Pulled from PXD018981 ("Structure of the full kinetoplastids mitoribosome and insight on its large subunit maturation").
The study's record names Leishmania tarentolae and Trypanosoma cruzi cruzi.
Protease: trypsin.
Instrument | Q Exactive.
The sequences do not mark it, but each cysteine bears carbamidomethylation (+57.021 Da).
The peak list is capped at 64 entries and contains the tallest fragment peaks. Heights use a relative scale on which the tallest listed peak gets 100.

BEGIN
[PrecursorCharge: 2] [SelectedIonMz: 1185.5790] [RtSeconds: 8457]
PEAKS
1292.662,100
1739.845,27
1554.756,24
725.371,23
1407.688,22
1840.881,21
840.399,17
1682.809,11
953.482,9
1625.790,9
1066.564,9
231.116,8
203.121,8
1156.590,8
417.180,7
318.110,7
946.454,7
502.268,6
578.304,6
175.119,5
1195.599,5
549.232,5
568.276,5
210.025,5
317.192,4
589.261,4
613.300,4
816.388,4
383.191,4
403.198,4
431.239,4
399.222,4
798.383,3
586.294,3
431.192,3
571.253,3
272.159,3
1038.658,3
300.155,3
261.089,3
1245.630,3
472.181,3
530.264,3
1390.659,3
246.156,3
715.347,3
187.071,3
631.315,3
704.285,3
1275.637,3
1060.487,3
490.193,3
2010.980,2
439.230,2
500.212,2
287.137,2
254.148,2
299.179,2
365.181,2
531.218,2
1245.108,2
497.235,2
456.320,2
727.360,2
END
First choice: VMEGLTGGAFDPELIDFFNAAR
Certainty: 99%
Could also be: nothing close
Chemical formula: C107H160N26O33S; Matched intensity: 80%; Bond coverage: 20 of 21; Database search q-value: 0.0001; Neutral mass: 2369.143 Da
Fragment matches:
y1: 175.119
internal-EG: 187.071
a2: 203.121
b2: 231.116
y2: 246.156
internal-GLT-H2O: 254.148
internal-ME: 261.089
internal-GLT: 272.159
internal-EGL: 300.155
y3: 317.192
internal-MEG: 318.110
b4: 417.180
internal-MEGL: 431.192
y4: 431.239
a5: 502.268
b5: 530.264
y5: 578.304
b6-H2O: 613.300
b6: 631.315
y6: 725.371
b9-H2O: 798.383
b9: 816.388
y7: 840.399
y8: 953.482
y9: 1066.564
y10: 1195.599
y11-NH3: 1275.637
y11: 1292.662
y12-NH3: 1390.659
y12: 1407.688
y13: 1554.756
y14: 1625.790
y15: 1682.809
y16: 1739.845
y17: 1840.881
y19: 2010.980